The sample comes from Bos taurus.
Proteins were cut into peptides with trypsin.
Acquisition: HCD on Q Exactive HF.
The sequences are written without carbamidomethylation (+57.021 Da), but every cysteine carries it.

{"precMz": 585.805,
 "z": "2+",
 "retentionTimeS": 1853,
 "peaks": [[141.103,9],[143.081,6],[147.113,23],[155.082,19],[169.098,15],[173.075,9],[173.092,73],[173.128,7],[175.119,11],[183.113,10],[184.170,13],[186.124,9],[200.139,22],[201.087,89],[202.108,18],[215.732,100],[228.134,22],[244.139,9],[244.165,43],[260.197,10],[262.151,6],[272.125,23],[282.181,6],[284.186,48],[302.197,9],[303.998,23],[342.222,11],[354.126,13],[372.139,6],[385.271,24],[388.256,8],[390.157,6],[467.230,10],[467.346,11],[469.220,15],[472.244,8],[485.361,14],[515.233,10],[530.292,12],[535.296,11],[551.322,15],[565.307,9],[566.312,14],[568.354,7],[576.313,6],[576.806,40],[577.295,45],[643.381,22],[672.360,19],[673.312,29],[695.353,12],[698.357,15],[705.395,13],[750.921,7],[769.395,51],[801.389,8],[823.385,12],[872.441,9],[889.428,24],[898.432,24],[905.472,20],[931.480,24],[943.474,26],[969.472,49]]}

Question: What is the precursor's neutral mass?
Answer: From (m/z − 1.00728) × 2 we get 1169.595 Da.

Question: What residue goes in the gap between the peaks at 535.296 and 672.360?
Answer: The distance between the peaks is 137.064, which fits the residue mass of histidine (H), 137.059.

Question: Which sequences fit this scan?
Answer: QVAAEHGFGVR (high)

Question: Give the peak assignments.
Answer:
y1	175.12
a2	200.14
b2	228.13
y9²⁺	472.24
y5	535.30
precursor-H2O²⁺	576.81
precursor-NH3²⁺	577.30
y6	672.36
y7	801.39
b8-NH3	823.39
y8	872.44
y9	943.47

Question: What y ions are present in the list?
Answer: y1, y5, y6, y7, y8 and y9.

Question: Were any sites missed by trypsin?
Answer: Count: 0.

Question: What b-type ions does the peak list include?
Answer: b2.